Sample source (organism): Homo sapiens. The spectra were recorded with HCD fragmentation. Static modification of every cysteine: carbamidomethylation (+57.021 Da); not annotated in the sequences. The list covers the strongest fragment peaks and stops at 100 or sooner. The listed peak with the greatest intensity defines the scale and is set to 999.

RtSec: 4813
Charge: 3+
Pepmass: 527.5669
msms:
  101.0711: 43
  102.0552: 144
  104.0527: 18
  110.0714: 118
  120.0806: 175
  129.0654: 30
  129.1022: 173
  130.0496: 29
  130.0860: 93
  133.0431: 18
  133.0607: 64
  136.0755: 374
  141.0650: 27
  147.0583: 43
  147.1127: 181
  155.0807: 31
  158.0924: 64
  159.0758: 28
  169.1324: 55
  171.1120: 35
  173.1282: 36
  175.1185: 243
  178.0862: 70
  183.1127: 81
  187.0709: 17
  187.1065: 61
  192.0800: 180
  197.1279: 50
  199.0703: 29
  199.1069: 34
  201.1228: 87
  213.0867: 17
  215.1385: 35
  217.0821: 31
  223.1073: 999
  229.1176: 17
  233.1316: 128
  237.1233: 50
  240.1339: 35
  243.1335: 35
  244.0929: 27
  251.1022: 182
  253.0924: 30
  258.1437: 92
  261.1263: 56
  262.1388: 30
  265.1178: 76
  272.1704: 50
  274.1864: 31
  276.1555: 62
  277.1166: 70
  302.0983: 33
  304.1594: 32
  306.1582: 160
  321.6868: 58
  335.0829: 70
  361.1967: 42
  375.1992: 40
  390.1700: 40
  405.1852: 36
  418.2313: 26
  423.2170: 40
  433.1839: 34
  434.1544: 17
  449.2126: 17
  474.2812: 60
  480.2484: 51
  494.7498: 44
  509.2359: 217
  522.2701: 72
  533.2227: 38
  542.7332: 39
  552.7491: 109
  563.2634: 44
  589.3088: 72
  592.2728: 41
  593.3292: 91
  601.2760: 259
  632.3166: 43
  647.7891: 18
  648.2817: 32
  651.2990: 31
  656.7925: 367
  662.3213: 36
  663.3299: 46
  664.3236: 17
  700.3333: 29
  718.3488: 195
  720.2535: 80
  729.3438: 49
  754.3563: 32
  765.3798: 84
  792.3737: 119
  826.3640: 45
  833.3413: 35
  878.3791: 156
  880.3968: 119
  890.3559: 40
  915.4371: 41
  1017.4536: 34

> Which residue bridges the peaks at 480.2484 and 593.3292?
The peaks are 113.0808 apart, matching leucine or isoleucine (L/I) with residue mass 113.0841.

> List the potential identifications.
SYEPSHDGDLGFEK
Probability correct: 99%
Could also be: none

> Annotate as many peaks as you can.
- 223.1073: a2
- 136.0755: imm. Y
- 656.7925: y12-18^2
- 601.2760: y11^2
- 509.2359: y9^2
- 251.1022: b2
- 147.1127: y1
- 120.0806: imm. F
- 129.1022: y1-18
- 102.0552: imm. E
- 880.3968: y8
- 110.0714: imm. H
- 552.7491: y10^2
- 130.0860: y1-17
- 258.1437: y2-18
- 593.3292: y5
- 201.1228: DL-28 internal
- 765.3798: y7
- 277.1166: FE internal
- 276.1555: y2
- 480.2484: y4
- 592.2728: y11-18^2
- 423.2170: y3
- 171.1120: LG internal
- 1017.4536: y9
- 253.0924: HD internal
- 229.1176: DL internal

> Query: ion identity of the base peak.
The peak at m/z 223.1073 comes from a2, that is, the first 2 residues (SY), charge 1+, minus CO.